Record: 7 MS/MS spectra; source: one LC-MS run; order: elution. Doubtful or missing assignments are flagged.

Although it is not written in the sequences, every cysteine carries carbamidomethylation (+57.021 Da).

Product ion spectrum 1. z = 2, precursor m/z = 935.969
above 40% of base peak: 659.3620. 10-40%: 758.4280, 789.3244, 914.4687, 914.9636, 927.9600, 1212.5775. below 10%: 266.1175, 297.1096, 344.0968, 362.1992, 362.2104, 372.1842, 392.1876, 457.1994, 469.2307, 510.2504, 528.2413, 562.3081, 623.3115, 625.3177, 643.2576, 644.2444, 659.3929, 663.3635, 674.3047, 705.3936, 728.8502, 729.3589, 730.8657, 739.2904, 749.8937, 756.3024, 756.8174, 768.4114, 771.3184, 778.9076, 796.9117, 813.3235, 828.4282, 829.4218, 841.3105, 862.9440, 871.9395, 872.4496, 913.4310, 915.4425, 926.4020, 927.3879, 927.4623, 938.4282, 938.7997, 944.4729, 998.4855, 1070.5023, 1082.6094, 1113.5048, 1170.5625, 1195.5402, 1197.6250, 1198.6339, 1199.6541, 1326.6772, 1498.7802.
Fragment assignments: no ion series assigned
Proposed peptide: unknown
Measured neutral mass: 1869.923 Da

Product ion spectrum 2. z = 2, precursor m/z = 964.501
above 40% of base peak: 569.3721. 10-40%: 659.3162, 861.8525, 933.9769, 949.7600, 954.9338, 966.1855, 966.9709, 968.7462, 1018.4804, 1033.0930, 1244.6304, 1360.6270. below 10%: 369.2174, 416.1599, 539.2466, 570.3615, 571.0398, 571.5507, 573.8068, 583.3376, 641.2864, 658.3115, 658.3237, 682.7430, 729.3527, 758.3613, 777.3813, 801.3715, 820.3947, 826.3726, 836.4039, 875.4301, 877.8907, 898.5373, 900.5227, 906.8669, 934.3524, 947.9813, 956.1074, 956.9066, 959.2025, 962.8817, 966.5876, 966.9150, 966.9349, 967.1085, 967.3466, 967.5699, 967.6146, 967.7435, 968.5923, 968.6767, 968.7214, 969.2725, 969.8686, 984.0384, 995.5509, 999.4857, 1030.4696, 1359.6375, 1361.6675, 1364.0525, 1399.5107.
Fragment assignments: 569.3721: y5 | 801.3715: b7-NH3 | 898.5373: y8 | 995.5509: y9-H2O | 1030.4696: b9 | 1244.6304: b11 | 1359.6375: b12
Proposed peptide: MIMATNRPDTLDPALLR, probability 0.35
Measured neutral mass: 1926.987 Da

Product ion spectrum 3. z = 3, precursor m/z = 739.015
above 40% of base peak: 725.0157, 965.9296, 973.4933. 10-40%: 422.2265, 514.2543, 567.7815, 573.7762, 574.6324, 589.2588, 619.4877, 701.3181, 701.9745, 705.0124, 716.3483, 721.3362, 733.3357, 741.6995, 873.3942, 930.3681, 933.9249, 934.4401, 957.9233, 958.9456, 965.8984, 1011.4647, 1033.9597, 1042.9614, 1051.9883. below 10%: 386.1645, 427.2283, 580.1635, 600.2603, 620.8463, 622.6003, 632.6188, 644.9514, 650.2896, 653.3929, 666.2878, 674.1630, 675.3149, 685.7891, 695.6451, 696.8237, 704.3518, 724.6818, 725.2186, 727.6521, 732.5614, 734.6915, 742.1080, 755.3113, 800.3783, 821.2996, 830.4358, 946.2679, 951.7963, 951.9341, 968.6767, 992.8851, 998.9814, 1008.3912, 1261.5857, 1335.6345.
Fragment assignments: 422.2265: y4 | 650.2896: b11(2+) | 701.3181: y18(3+) | 716.3483: y6 | 733.3357: prec-NH3(3+) | 933.9249: y17-CH4SO(2+) | 965.9296: y17(2+) | 973.4933: y9 | 1042.9614: y18-NH3(2+)
Proposed peptide: LK(carb)GEM(ox)MDLQHGSLFFSTSK, probability 0.15 or LK(carb)GEMM(ox)DLQHGSLFFSTSK, probability 0.15 or (carb)-LKGEM(ox)MDLQHGSLFFSTSK, probability 0.05
Same sequence; the site is what is uncertain.
Measured neutral mass: 2214.023 Da

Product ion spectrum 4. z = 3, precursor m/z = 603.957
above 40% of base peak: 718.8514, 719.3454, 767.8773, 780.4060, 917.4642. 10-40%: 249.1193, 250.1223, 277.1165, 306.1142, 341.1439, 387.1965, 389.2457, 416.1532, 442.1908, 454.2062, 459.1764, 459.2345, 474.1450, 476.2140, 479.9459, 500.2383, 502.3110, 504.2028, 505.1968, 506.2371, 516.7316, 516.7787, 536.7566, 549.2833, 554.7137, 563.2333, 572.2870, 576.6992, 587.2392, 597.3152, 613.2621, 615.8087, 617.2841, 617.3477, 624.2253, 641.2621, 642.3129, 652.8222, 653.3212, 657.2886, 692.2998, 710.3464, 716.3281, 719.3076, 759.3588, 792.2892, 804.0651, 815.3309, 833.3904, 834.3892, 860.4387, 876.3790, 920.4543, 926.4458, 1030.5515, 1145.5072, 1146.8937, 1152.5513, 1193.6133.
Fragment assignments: 249.1193: a2 | 277.1165: b2 | 341.1439: int. EPN | 389.2457: y3 | 416.1532: int. HYD | 459.2345: y7(2+) | 502.3110: y4 | 504.2028: int. PNEY | 597.3152: y9(2+) | 617.3477: y5 | 652.8222: y10-H2O(2+) | 653.3212: y10-NH3(2+) | 710.3464: y11-NH3(2+) | 718.8514: y11(2+) | 759.3588: b12-NH3(2+) | 767.8773: b12(2+) | 780.4060: y6 | 876.3790: b7-NH3 | 917.4642: y7 | 1030.5515: y8 | 1193.6133: y9
Proposed peptide: FEPNEYIHYDLLEK, probability 0.99
Mods: none
Measured neutral mass: 1808.849 Da

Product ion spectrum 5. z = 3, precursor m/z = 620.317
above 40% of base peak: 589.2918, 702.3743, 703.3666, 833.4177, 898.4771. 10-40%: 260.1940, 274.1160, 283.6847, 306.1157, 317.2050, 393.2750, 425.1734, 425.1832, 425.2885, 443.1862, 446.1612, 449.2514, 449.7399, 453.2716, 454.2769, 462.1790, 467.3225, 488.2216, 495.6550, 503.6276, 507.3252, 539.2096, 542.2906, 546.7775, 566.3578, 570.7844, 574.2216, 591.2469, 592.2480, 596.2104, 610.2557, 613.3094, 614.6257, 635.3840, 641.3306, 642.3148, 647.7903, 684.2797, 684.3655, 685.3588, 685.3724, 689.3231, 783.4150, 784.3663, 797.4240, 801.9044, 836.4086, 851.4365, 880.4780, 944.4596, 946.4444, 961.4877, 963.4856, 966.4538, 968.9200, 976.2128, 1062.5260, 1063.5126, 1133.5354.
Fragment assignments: 260.1940: y2 | 283.6847: b6(2+) | 449.7399: b9(2+) | 453.2716: b5 | 566.3578: b6 | 570.7844: b11-NH3(2+) | 589.2918: y5 | 684.3655: y6-H2O | 685.3588: y6-NH3 | 702.3743: y6 | 797.4240: b8 | 801.9044: y14(2+) | 833.4177: y7 | 880.4780: b9-H2O | 898.4771: b9 | 944.4596: y8-NH3 | 961.4877: y8 | 1062.5260: y9 | 1133.5354: y10
Proposed peptide: AGKPVICATQMLES(-h2o)MIK, probability 0.55 or AGKPVICATQMLE(-h2o)SMIK, probability 0.35
Same sequence; the site is what is uncertain.
Measured neutral mass: 1857.929 Da

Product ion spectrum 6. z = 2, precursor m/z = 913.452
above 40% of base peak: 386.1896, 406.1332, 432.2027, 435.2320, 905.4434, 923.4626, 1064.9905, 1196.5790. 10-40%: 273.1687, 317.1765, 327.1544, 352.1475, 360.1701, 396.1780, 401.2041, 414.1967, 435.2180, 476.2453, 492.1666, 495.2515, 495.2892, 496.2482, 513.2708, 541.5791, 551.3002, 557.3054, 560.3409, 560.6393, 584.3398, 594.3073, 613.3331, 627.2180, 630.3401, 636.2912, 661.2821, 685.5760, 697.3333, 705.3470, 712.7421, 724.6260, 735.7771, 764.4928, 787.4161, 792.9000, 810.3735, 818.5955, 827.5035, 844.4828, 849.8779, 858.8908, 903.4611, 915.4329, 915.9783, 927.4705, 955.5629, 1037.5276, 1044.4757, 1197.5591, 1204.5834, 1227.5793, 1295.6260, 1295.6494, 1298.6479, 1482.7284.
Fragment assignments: 414.1967: b5-H2O | 432.2027: b5 | 435.2320: y3 | 513.2708: b6-H2O | 630.3401: b7 | 810.3735: y6 | 903.4611: b9 | 923.4626: y7 | 1196.5790: y9 | 1227.5793: b12-NH3 | 1295.6494: y10
Proposed peptide: SGTVSVVCLLNNFYPR, probability 0.75
Measured neutral mass: 1824.889 Da

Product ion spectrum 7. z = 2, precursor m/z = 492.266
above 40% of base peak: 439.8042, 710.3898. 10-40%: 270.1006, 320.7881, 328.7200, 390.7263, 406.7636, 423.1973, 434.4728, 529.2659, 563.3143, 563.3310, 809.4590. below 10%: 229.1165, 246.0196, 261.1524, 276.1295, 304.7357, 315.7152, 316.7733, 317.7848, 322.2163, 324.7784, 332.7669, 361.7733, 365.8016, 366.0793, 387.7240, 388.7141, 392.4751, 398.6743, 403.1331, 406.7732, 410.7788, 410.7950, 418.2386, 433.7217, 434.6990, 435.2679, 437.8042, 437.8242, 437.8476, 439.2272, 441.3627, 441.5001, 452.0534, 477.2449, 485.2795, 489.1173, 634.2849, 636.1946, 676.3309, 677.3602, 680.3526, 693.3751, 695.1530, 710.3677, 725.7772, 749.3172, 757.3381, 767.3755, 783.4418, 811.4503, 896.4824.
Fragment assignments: 418.2386: y3-NH3 | 435.2679: y3 | 563.3310: y4 | 693.3751: y5-NH3 | 710.3898: y5 | 809.4590: y6 | 896.4824: y7
Proposed peptide: SSVFQFLR, probability 0.99
Mods: none
Measured neutral mass: 982.517 Da

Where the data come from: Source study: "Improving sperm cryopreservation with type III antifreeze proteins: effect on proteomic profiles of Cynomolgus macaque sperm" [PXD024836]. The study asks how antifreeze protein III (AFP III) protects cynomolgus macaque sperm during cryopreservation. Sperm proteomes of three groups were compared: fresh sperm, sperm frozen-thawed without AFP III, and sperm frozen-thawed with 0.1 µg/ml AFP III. Sample conditions: organism: Macaca fascicularis; material: sperm. The enzyme used for digestion was trypsin. Acquisition instrument: timsTOF Pro.